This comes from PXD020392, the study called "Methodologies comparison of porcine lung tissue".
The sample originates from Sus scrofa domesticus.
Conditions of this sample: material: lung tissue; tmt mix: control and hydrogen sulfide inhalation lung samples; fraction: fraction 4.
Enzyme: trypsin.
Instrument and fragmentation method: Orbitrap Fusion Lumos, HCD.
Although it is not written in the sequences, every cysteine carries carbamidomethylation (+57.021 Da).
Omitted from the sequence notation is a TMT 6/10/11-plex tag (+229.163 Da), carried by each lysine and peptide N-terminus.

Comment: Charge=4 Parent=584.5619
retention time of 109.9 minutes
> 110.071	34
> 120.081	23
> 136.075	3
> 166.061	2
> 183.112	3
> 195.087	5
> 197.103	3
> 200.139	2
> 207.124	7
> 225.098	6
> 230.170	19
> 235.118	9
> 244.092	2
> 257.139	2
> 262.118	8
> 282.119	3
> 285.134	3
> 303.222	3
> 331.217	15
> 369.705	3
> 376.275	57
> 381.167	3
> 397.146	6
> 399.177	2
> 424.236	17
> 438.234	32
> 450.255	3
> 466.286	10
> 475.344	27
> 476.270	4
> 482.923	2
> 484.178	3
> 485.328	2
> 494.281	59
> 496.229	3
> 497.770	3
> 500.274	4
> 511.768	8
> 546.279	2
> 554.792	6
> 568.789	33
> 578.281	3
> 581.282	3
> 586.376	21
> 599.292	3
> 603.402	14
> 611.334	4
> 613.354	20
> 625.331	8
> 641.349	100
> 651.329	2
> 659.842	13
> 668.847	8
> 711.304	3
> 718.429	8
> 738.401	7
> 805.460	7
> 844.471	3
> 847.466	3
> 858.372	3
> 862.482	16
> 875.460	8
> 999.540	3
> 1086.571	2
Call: TYFPHFNLSHGSDQVK
Match confidence: 0.99
Could also be: nothing close
Chemical formula: C102[13C]8H161N25[15N]2O29
Calculated monoisotopic mass: 2334.2163 Da
Intensity explained: 90%
Cleavages seen: 15 of 15
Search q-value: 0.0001
Order not fixed by the main ion series: none
Peak identities:
ion	m/z
b3	641.35
b2	494.28
y1	376.28
Imm-H	110.07
b7 2+	568.79
b5 2+	438.23
y2	475.34
Imm-F	120.08
y3-NH3	586.38
a3	613.35
whole tag	230.17
y6	862.48
b1	331.22
y3	603.40
b9-H2O 2+	659.84
a2	466.29
int(PH)	235.12
y4	718.43
int(FN)	262.12
b5	875.46
b9 2+	668.85
b6 2+	511.77
b8 2+	625.33
y5	805.46
int(PH-CO)	207.12
b4	738.40
int(HGSD)	397.15
int(SH)	225.10
int(HG)	195.09
y7 2+	500.27
b2-H2O	476.27
int(SH-CO)	197.10
y7	999.54
b13 3+	578.28
int(HF)	285.13
a5	847.47
int(PHFN)	496.23
Imm-Y	136.08
y6-H2O	844.47
int(SHG)	282.12
a1	303.22
int(HF-CO)	257.14
int(DQ)	244.09
y8	1086.57
int(HFN)	399.18